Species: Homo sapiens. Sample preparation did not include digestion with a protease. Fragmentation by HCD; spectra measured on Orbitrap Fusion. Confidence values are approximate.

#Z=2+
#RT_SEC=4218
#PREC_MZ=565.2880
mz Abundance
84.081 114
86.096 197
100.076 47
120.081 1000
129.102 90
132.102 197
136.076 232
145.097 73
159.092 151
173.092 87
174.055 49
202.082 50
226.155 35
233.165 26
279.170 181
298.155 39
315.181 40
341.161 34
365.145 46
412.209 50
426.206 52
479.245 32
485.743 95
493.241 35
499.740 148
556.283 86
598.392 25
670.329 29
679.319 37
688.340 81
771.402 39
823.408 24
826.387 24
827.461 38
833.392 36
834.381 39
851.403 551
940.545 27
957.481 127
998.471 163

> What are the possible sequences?
ATWKSNYFL (very high, 99%)

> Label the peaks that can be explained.
- 132.102: y1
- 279.170: y2
- 771.402: y6
- 957.481: y7
- 479.245: y7^2
- 173.092: b2
- 688.340: b6
- 851.403: b7
- 426.206: b7^2
- 998.471: b8
- 499.740: b8^2
- 341.161: b3-H2O
- 670.329: b6-H2O
- 833.392: b7-H2O
- 834.381: b7-NH3
- 145.097: a2
- 823.408: a7
- 202.082: internal SN
- 315.181: internal WK
- 365.145: internal SNY
- 493.241: internal KSNY
- 84.081: immonium K-NH3
- 86.096: immonium L/I
- 120.081: immonium F
- 136.076: immonium Y
- 159.092: immonium W

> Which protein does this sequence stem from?
Putative ribosomal protein uL10-like (RPLP0P6, Q8NHW5), residues 7 to 15; the same sequence is also encoded elsewhere (other genes: 1).

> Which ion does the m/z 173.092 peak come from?
The annotation at m/z 173.092 is b2, which stands for the first 2 residues (AT), charge 1+.